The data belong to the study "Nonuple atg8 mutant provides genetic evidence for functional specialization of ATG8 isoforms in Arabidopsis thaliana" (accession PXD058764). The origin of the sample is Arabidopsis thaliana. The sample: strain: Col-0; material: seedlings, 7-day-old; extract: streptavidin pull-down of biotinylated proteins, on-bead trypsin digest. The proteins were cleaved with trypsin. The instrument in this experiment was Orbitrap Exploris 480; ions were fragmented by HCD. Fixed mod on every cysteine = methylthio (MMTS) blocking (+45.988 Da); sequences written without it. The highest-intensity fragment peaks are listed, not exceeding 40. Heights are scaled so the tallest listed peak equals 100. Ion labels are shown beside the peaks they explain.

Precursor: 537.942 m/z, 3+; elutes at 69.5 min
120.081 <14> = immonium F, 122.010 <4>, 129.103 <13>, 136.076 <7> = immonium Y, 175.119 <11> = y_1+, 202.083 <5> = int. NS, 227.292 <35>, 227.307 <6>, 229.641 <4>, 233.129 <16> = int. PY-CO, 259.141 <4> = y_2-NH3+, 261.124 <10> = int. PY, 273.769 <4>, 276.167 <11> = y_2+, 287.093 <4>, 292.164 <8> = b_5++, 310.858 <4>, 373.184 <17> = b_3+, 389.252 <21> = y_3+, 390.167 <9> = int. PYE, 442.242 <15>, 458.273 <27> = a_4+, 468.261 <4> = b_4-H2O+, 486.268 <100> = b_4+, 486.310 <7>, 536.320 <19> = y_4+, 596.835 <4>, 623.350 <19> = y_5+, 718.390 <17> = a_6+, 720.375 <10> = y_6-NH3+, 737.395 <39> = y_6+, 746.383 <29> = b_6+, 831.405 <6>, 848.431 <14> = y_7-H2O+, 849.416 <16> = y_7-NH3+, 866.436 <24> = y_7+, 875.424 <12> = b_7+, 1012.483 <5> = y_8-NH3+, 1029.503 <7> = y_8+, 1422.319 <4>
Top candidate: RDTIPYENSFLTR
Reliability: 0.99
PTMs: none | Elemental formula: C71H110N20O23 | Calculated monoisotopic mass: 1610.8053 Da | Intensity explained: 81% | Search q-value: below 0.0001 | Precursor neutral mass: 1610.804 Da | Residues whose order the peaks leave open: R1-T3